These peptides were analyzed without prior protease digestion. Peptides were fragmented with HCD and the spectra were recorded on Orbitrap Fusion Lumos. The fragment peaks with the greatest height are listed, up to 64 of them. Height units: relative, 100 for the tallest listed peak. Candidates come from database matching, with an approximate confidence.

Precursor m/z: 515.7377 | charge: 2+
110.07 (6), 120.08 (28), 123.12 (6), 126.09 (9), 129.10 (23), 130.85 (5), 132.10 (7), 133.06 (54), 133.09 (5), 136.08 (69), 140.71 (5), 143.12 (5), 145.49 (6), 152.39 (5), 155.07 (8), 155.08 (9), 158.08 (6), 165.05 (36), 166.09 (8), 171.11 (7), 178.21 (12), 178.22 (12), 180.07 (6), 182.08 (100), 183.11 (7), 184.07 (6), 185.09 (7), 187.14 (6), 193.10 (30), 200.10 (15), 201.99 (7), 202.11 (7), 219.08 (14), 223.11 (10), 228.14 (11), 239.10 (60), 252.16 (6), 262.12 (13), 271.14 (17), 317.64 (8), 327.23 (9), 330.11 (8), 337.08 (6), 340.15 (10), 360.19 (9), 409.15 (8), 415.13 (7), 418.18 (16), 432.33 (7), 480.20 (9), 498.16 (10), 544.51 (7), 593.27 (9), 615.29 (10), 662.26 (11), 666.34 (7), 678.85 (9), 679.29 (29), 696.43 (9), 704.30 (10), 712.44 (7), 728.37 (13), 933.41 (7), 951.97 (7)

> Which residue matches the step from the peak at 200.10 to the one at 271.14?
Observed difference: 71.04. Matching residue: alanine (A). Residue mass: 71.04.

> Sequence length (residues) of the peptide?
9 residues in total.

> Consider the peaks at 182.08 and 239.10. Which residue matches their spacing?
That is a gap of 57.02, so it matches glycine (G) (residue mass 57.02).

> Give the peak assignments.
mz,ion
120.08,Imm-F
136.08,Imm-Y
182.08,y1
200.10,b2
239.10,y2
271.14,b3
409.15,int M(ox)FN
418.18,b4
615.29,b6-64
662.26,b6-17
679.29,b6
728.37,b7-64

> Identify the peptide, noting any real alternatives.
AQAM(ox)FNLGY, high

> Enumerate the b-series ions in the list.
b2, b3, b4 and b6.